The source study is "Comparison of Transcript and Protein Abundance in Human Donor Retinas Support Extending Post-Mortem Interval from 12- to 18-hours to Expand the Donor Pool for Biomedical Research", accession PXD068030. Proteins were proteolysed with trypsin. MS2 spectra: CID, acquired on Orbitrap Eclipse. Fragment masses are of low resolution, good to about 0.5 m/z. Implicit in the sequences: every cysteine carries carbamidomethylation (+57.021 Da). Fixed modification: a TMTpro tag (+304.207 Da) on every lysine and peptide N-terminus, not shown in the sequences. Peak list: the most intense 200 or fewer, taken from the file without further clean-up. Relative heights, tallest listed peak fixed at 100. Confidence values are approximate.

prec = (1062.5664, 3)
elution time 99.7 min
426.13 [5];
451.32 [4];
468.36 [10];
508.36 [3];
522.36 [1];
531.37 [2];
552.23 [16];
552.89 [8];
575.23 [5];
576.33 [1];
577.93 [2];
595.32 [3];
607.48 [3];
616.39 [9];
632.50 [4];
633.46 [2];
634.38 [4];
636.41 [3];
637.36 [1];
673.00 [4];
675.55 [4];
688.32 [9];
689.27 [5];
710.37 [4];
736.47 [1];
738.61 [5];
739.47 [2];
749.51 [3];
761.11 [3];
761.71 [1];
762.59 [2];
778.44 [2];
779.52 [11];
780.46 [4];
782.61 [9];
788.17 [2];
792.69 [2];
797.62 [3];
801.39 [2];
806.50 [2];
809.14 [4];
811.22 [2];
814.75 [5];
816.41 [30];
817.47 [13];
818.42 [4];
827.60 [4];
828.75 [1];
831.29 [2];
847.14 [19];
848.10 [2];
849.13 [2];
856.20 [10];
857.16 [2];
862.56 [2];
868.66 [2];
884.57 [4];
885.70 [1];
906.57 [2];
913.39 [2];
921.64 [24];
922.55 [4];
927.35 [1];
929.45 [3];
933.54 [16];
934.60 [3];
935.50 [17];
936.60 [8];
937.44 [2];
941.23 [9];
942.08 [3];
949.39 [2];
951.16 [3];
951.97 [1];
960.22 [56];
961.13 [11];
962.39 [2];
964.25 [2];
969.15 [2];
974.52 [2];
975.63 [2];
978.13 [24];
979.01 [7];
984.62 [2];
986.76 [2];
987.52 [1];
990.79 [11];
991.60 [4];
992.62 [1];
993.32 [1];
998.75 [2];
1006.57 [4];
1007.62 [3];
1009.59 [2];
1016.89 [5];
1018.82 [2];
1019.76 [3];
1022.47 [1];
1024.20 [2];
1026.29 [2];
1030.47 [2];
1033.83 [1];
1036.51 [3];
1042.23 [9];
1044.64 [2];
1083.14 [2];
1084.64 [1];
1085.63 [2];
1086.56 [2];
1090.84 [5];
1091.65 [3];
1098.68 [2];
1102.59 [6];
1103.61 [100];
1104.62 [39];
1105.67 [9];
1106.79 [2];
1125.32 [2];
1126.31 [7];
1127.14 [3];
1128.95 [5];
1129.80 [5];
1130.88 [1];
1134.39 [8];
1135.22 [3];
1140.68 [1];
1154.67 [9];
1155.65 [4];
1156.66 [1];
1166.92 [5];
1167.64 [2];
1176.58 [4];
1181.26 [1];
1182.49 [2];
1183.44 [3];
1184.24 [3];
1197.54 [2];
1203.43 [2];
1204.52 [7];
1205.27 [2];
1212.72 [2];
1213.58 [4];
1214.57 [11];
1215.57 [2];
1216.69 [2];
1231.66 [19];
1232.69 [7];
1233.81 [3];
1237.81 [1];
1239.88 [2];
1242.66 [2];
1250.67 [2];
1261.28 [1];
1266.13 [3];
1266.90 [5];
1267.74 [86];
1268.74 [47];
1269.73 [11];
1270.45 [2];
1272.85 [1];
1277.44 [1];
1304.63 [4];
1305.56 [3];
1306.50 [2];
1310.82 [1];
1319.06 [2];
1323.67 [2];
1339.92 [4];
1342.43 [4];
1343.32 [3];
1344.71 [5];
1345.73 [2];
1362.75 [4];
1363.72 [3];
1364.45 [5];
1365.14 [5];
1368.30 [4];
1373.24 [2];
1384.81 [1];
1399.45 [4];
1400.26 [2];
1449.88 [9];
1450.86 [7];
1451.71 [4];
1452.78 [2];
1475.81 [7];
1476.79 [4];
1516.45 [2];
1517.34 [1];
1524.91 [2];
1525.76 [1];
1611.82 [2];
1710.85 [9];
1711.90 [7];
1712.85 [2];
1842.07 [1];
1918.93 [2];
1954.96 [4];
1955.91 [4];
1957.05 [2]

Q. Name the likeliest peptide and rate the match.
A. LLTFPDYLPCSVMLQPAPQDSGK
Estimated confidence: almost certain

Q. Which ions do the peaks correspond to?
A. 1103.61 y8, 1267.74 b8, 960.22 y15^2, 1268.74 b8 isotope, 1104.62 y8 isotope, 978.13 b14^2, 921.64 b13^2, 847.14 b12-H2O^2, 1231.66 y9, 935.50 y6, 552.23 y8^2, 779.52 b4, 1214.57 y9-NH3, 856.20 b12^2, 468.36 y6^2, 1154.67 b7, 1042.23 b15^2, 616.39 y9^2, 1710.85 b12, 936.60 y6 isotope, 1711.90 b12 isotope, 1475.81 y11, 1232.69 y9 isotope, 738.61 y11^2, 1344.71 y10, 710.37 y4, 1954.96 b14, 1006.57 y7, 780.46 b4 isotope, 451.32 y1, 632.50 b3, 1955.91 b14 isotope, 1476.79 y11 isotope, 508.36 y2, 595.32 y3, 1007.62 y7 isotope, 1524.91 b10, 1086.56 y8-NH3, 1345.73 y10 isotope, 531.37 b2, 1215.57 y9-NH3 isotope, 633.46 b3 isotope, 1525.76 b10 isotope